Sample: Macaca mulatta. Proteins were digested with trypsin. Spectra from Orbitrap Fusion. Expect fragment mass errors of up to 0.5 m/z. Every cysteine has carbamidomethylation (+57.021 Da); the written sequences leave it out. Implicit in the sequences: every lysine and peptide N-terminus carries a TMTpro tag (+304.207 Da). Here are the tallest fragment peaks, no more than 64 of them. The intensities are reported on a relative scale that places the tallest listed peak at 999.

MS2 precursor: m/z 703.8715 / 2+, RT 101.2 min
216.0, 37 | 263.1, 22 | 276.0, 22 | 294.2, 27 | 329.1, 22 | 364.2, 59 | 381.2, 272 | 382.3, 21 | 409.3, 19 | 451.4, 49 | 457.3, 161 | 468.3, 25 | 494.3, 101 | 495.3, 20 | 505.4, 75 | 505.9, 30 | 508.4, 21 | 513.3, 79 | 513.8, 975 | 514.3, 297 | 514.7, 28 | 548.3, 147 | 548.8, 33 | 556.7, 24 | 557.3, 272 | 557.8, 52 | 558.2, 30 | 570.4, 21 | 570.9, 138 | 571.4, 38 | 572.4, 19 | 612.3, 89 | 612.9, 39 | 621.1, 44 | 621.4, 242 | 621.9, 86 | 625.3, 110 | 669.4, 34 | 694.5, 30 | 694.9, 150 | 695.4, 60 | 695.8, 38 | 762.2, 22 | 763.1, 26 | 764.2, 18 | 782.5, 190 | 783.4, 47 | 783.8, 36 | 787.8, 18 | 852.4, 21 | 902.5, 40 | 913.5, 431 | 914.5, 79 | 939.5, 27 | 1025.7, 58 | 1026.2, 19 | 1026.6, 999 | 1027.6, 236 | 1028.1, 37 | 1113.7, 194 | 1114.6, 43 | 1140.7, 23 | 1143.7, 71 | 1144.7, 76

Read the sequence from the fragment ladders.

Precursor at m/z 703.8715 and 2+, hence neutral mass 1405.728 Da.

In the y series, reading runs from the C-terminus and begins at water plus a proton (19.018):
y2 294.2: +275.2 = a mass that would fit C(+57.02) + D, or F + Q, or M(+15.99) + Q
y3 381.2: +87.0 = S
y4 494.3: +113.1 = L/I
y5 625.3: +131.0 = M
y7 852.4: +227.1 = a mass that would fit A + R, or L/I + N, or Q + V
y8 939.5: +87.1 = S
The gap from the last y ion to the whole peptide (MH+) is 467.2, which corresponds to Y with the terminal +304.21

b ladder as read from the N-terminus, with a proton (1.007) as the base:
b1 468.3: +467.3 = Y with the terminal +304.21
b3 669.4: +201.1 = a mass that would fit N + S
b4 782.5: +113.1 = L/I
b5 913.5: +131.0 = M
b6 1026.6: +113.1 = L/I
b7 1113.7: +87.1 = S
The gap from the last b ion to the whole peptide (MH+, less water) is 275.0, which corresponds to a mass that would fit C(+57.02) + D, or F + Q, or M(+15.99) + Q

Across the two ladders, b 669.4 to the complement of y 852.4: 114.1 = N

Partial sequence: YSNLMLS[275.2]. L = Leu or Ile.

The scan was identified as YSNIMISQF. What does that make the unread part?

- QF: calculated 275.127, observed 275.2
Calculated mass 1405.724 Da; observed 1405.728 Da.

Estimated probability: 99%
Assignments: y2+ 294.2, y3-NH3+ 364.2, y3+ 381.2, y3+ 13C 382.3, b1+ 468.3, y4+ 494.3, y4+ 13C 495.3, y5+ 625.3, b3+ 669.4, precursor-H2O++ 694.9, b4+ 782.5, b4+ 13C 783.4, y7+ 852.4, b5+ 913.5, b5+ 13C 914.5, y8+ 939.5, b6+ 1026.6, b6+ 13C 1027.6, b7+ 1113.7, b7+ 13C 1114.6